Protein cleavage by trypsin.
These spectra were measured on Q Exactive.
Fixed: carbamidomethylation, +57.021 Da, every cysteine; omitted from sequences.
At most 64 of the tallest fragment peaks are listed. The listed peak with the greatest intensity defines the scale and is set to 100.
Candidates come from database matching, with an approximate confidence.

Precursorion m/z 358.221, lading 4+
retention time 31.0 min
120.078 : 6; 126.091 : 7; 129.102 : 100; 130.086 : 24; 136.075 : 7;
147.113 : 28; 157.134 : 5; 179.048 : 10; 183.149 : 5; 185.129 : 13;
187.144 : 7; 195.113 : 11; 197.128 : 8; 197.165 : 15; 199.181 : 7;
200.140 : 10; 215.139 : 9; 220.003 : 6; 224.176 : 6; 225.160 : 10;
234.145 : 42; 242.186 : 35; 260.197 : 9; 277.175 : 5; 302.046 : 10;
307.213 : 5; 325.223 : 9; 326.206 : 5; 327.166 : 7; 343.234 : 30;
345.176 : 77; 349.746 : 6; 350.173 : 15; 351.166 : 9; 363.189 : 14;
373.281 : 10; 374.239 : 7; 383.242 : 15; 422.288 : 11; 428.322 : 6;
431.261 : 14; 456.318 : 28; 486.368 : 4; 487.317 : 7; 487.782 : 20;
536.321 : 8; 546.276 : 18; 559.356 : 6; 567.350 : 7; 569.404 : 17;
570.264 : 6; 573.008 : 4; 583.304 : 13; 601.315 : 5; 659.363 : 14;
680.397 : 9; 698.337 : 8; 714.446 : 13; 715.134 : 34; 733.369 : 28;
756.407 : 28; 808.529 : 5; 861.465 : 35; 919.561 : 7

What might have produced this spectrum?
KLTLLKEQLESK (near certain, 99%)

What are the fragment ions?
129.10  y(1)-H2O
130.09  y(1)-NH3
147.11  y(1)
187.14  internal LT-CO
197.13  internal LT-H2O
215.14  internal LT
224.18  b(2)-H2O
225.16  b(2)-NH3
234.15  y(2)
242.19  b(2)
325.22  b(3)-H2O
326.21  b(3)-NH3
343.23  b(3)
345.18  y(3)-H2O
363.19  y(3)
428.32  a(4)
456.32  b(4)
487.78  y(8)++
569.40  b(5)
733.37  y(6)
808.53  b(7)-H2O
861.47  y(7)

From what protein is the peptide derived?
Merozoite surface protein 1 (MSP1, Q8I0U8), residues 1084 to 1095.